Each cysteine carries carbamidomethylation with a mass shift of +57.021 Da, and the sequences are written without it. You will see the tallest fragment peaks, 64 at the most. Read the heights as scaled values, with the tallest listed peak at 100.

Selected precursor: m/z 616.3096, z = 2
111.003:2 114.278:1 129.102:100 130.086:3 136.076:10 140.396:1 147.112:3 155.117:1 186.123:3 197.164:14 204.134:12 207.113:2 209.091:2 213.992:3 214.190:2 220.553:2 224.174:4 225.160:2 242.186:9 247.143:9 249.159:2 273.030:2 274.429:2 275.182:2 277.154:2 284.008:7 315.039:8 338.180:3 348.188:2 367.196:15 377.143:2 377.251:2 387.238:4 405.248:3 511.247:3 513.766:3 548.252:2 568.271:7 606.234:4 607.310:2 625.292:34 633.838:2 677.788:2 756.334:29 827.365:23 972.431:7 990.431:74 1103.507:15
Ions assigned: 129.10: y1-H2O, 130.09: y1-NH3, 136.08: Imm-Y, 147.11: y1, 186.12: y2-H2O, 204.13: y2, 214.19: a2, 224.17: b2-H2O, 225.16: b2-NH3, 242.19: b2, 249.16: internal-IY-CO, 277.15: internal-IY, 348.19: internal-IYA, 367.20: y3, 377.25: a3, 387.24: b3-H2O, 405.25: b3, 511.25: y5, 568.27: y6, 625.29: y7, 756.33: y8, 827.37: y9, 990.43: y10, 1103.51: y11
Leading candidate: KIYAMGGGSYGK - 99%
Elemental formula: C55H86N14O16S | Theoretical neutral mass: 1230.6067 Da | Precursor mass error: -1.7 ppm | Bond coverage: 10 of 11 | From protein: Gigaxonin (GAN, Q9H2C0) | Position in protein: 422-433 | Precursor neutral mass: 1230.605 Da | Order taken from the database: G8-S9

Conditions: The sample was sourced from Homo sapiens. Protease used: trypsin. Fragmentation was carried out by HCD.